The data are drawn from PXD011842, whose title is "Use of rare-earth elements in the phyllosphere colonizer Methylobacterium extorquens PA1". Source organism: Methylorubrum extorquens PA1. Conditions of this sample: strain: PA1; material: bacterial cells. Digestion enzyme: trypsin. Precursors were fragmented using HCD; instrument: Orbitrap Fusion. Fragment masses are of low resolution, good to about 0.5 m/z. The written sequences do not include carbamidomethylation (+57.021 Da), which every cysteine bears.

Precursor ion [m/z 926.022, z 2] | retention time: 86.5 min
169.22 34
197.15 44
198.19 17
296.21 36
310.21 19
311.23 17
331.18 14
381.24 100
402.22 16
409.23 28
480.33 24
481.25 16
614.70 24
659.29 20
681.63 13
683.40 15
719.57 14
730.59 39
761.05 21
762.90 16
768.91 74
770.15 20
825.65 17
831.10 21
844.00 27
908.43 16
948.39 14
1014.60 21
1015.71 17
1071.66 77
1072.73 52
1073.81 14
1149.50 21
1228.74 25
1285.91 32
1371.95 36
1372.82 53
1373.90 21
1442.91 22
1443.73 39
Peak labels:
mz,ion
169.22,a2
197.15,b2
296.21,b3
331.18,y3
381.24,a4
402.22,y4
409.23,b4
480.33,b5
614.70,y13^2+ or y6
681.63,b8
1014.60,y10
1071.66,y11
1072.73,y11 isotope
1371.95,y15
1442.91,y16
Likeliest peptide: VPVIASGGVGGLDDLVAGVR (confidence 0.99)
Modifications: none
Molecular formula: C81H139N23O26
Share of listed intensity explained: 47%
Backbone bonds with an ion: 9 of 19
From protein: Imidazole glycerol phosphate synthase subunit HisF (hisF, A9W5U0)
Protein positions: 201-220
Species: Methylorubrum extorquens
Neutral mass: 1850.029 Da
Order taken from the database: V1-P2, S6-G8, G11-V16, G18-R20